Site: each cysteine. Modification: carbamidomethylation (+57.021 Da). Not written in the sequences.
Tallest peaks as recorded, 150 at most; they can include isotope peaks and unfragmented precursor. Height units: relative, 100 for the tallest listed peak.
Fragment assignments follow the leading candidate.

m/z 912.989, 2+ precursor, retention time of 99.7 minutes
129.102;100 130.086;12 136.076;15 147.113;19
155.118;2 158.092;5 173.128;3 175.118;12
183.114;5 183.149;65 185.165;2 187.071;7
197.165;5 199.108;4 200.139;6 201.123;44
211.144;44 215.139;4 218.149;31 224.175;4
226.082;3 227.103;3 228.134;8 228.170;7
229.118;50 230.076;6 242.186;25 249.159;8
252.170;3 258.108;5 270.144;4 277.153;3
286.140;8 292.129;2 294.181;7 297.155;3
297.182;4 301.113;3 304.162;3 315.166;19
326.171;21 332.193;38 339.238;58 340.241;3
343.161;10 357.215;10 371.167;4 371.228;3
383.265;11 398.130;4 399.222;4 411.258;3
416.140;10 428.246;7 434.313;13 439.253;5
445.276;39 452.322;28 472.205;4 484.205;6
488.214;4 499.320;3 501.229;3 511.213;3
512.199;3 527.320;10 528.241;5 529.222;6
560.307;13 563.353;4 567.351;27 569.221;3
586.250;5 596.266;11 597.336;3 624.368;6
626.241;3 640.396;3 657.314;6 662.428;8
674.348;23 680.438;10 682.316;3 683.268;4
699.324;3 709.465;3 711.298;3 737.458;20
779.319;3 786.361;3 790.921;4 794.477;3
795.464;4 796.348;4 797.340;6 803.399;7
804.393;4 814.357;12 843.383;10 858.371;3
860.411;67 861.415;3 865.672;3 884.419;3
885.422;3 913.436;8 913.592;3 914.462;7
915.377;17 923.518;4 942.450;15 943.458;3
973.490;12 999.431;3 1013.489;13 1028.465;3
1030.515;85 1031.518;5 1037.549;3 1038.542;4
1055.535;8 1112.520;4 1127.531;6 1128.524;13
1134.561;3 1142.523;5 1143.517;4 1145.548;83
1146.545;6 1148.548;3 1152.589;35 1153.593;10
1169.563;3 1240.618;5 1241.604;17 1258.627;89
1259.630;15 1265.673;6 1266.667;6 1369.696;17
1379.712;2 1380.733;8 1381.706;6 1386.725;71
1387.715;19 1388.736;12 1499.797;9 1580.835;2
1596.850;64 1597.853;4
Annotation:
mz,ion
129.102,y1-H2O
1258.627,y12
1030.515,y10
1145.548,y11
1386.725,y13
860.411,y8
183.149,int PL-CO
1596.850,y15
339.238,int PLK
229.118,b2
201.123,a2
211.144,int PL
445.276,y4
332.193,y3
218.149,y2
452.322,int PLKL
567.351,b5
242.186,int LK
674.348,y6
326.171,b3
147.113,y1
315.166,y3-NH3
1241.604,y12-NH3
1369.696,y13-NH3
1259.630,y12 isotope
1128.524,y11-NH3
1013.489,y10-NH3
560.307,y5
130.086,y1-NH3
973.490,y9
416.140,int GEND
343.161,int NDL
843.383,y8-NH3
357.215,int KLD
680.438,b6
1499.797,y14
662.428,b6-H2O
228.134,int LN
286.140,int LDG
803.399,y7
187.071,int GE
428.246,y4-NH3
200.139,y2-H2O
230.076,int ND
1146.545,y11 isotope
657.314,y6-NH3
1266.667,b12 isotope
624.368,int PLKLDG
1127.531,y11-H2O
1265.673,b12
1240.618,y12-H2O
1031.518,y10 isotope
439.253,b4
199.108,int EP-CO
472.205,int ENDL
1597.853,y15 isotope
795.464,b7
399.222,int LDGL
411.258,a4
340.241,int PLK isotope
786.361,y7-NH3
861.415,y8 isotope
227.103,int EP
301.113,int GEN
Best candidate: VEPLKLDGLGENDLNAK
Estimated confidence: almost certain
Other candidates: none close
Modified residues: none
Chemical formula: C79H133N21O28
Theoretical neutral mass: 1823.9629 Da
Intensity explained: 74%
Bond coverage: 15 of 16
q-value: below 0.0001
Order not fixed by the main ion series: V1-E2

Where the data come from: The sample under study is from Schistosoma mansoni. Experimental condition: material: male head; time: adult, 45 days after mouse infection; sex: male. Protease used: trypsin.